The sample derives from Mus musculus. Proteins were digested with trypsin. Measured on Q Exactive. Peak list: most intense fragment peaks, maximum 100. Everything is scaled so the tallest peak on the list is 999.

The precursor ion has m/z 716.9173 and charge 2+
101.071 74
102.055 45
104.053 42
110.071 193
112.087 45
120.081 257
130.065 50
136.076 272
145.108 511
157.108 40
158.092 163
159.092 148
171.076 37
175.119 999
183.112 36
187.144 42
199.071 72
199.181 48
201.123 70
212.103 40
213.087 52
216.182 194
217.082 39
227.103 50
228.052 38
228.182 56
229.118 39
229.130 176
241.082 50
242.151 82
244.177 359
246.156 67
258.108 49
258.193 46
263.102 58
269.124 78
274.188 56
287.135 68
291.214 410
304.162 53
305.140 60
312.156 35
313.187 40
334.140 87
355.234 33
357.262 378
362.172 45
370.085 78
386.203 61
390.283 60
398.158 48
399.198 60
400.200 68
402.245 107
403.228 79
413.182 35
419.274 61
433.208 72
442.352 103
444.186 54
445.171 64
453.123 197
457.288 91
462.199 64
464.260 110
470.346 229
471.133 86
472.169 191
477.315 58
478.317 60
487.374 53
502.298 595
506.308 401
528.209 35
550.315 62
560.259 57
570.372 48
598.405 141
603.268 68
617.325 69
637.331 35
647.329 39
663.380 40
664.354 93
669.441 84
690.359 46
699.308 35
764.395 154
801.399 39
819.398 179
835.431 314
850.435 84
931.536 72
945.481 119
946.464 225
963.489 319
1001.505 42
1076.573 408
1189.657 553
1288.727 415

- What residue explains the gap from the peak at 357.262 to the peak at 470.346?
  Gap of 113.084 observed, consistent with residue mass 113.084 for leucine or isoleucine (L/I).

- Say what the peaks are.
  101.071  immonium Q
102.055  immonium E
112.087  immonium R-NH3
120.081  immonium F
145.108  tag ion
157.108  y_1-H2O
158.092  y_1-NH3
175.119  y_1
201.123  int(VE-CO)
216.182  a_1
229.118  int(VE)
242.151  int(LQ)
244.177  b_1
263.102  int(FD)
287.135  y_2-NH3
304.162  y_2
313.187  int(LQA)
334.140  int(AFD)
355.234  int(LLQ)
357.262  b_2
362.172  int(FDV)
386.203  y_3-NH3
403.228  y_3
433.208  int(AFDV)
442.352  a_3
462.199  int(QAFD)
470.346  b_3
502.298  y_4
598.405  b_4
617.325  y_5
669.441  b_5
764.395  y_6
835.431  y_7
931.536  b_7
945.481  y_8-H2O
946.464  y_8-NH3
963.489  y_8
1076.573  y_9
1189.657  y_10

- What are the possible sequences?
  - [iTRAQ4plex]-VLLQAFDVVER | 0.99

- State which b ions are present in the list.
  b1, b2, b3, b4, b5 and b7.

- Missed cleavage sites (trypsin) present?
  The peptide contains none.

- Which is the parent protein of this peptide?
  TGF-beta-activated kinase 1 and MAP3K7-binding protein 1 (Tab1, Q8CF89), residues 105 to 115.

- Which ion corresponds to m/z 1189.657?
  Ion: y_10. m/z: 1189.657. Corresponds to the last 10 residues (LLQAFDVVER), charge 1+.